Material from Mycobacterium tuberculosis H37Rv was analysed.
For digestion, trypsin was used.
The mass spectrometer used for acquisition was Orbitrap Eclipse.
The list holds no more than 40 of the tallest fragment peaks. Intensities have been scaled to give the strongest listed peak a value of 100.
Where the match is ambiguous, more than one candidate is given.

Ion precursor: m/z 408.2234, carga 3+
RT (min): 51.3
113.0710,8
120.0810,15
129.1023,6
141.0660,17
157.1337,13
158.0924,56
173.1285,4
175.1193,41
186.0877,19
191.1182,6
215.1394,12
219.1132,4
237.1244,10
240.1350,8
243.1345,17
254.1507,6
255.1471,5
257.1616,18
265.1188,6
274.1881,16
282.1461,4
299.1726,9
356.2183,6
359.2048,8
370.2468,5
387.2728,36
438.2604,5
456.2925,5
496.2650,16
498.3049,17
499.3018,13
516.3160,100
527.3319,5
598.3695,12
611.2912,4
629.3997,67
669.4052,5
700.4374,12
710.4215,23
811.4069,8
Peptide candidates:
  AGVALSIDHPSR [99%]
Formula: C52H87N17O17 | Calculated mass: 1221.6466 Da | Precursor error: +1.5 ppm | Bond coverage: 6 of 11 | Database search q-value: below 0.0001 | Measured neutral mass: 1221.648 Da | Residues whose order the peaks leave open: A1-A4, S6-I7, P10-S11
Matched peaks:
158.0924: y1-NH3
175.1193: y1
496.2650: y4
299.1726: b4
811.4069: y7
359.2048: y3
611.2912: y5
Likely interfering peptide: NAIEIVR, 2+, precursor 407.74. Ions: b2 186.0877, y2 274.1881, y3 387.2728, y4 516.3160, y5 629.3997, y6 700.4374